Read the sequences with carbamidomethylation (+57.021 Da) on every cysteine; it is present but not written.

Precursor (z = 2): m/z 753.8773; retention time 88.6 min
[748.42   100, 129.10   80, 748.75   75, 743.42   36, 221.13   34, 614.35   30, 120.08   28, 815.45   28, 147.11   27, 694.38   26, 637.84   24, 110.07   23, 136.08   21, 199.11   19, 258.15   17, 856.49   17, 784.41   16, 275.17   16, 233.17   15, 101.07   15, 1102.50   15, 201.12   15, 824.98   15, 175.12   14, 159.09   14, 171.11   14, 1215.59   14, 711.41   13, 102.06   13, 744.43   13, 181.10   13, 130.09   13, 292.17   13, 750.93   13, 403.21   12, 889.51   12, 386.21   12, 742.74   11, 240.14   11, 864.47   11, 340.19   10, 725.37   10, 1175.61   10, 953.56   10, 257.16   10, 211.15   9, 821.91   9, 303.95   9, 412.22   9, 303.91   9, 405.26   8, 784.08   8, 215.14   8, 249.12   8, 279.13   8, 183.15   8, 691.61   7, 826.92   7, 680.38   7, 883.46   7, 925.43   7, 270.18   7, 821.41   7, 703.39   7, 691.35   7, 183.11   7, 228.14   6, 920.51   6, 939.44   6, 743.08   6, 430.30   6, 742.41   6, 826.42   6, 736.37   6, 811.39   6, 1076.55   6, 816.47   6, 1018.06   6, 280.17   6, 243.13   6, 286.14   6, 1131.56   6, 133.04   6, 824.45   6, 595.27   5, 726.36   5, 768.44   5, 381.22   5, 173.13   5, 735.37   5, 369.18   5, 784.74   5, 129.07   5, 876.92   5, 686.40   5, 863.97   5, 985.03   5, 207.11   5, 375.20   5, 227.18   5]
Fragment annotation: 147.11 y(1) +K, 811.39 y(6), 939.44 y(7) +Q, 1102.50 y(8) +Y, 1215.59 y(9) +L, 292.17 b(2) +YK, 405.26 b(3) +L, 129.10 y(1)-H2O, 130.09 y(1)-NH3, 101.07 Imm-Q, 102.06 Imm-E, 120.08 Imm-F, 136.08 Imm-Y, 159.09 Imm-W
Best match: YKLYQEMFAWK
Confidence: 90%
Modifications: none; Calculated mass: 1505.7377 Da; Bond coverage: 5 of 10; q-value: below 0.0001; Protein match: Cytoplasmic dynein 1 heavy chain 1 (Dync1h1, Q9JHU4); Observed mass: 1505.740 Da

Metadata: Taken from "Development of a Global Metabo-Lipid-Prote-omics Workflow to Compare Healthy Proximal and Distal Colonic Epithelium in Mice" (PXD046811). Sampled organism(s): Mus musculus. Experimental condition: genotype: wild type; health: healthy. Enzymatic digestion was performed using trypsin. Acquisition: HCD on Q Exactive HF-X.